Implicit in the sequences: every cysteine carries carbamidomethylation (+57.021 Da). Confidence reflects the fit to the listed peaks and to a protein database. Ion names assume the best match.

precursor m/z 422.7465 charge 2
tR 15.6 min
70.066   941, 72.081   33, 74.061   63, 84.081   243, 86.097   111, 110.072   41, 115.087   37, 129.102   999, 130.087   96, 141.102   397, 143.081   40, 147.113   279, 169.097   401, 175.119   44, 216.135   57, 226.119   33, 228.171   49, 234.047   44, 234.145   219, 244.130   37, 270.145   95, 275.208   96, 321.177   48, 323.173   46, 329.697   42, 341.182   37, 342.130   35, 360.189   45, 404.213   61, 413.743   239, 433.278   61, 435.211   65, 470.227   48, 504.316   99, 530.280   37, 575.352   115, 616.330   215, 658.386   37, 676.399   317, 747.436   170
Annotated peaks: 147.11: y1 | 275.21: y2 | 433.28: y4 | 504.32: y5 | 575.35: y6 | 676.40: y7 | 747.44: y8 | 169.10: b2 | 270.15: b3 | 341.18: b4 | 129.10: y1-H2O | 130.09: y1-NH3 | 658.39: y7-H2O | 329.70: y7-H2O++ | 323.17: b4-H2O | 141.10: a2 | 413.74: precursor-H2O++ | 115.09: AA-CO internal | 143.08: AA internal | 226.12: ATA-H2O internal | 244.13: ATA internal | 70.07: imm. P | 74.06: imm. T | 84.08: imm. K-NH3
Match: PATAAGTKK, probability 99%
Error: -3.5 ppm; Bonds covered: 7 of 8; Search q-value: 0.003; Source protein: Histone H1.3 (H1-3, P16402); Observed mass: 843.478 Da

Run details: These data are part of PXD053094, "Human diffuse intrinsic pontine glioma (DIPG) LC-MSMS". This one is from Homo sapiens. Experimental condition: material: anti-Flag immunoprecipitate from whole-cell lysate; extract: Flag affinity pull-down, SDS-PAGE gel bands. Proteins were subjected to digestion with trypsin. Precursors were fragmented using HCD; instrument: Q Exactive HF.